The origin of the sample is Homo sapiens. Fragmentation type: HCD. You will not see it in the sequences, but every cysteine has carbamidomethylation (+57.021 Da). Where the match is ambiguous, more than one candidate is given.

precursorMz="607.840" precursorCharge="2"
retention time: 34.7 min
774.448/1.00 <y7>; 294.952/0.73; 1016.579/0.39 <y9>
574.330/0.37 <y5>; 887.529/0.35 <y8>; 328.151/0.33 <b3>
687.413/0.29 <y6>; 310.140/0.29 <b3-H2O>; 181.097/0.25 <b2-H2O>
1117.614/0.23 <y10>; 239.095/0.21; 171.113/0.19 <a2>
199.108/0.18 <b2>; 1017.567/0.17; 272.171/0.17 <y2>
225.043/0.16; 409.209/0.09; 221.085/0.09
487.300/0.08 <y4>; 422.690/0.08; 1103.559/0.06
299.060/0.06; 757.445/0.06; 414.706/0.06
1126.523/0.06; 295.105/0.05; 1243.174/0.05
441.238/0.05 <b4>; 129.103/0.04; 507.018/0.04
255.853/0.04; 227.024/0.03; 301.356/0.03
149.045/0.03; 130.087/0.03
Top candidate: PTEISLSSKPR
Probability correct: 99%
Runners-up: -
Mods: none | Formula: C52H91N15O18 | Calculated monoisotopic mass: 1213.6667 Da | Explained intensity: 66% | Protein: Angiopoietin-related protein 3 (ANGPTL3, Q9Y5C1) | Protein positions: 211-221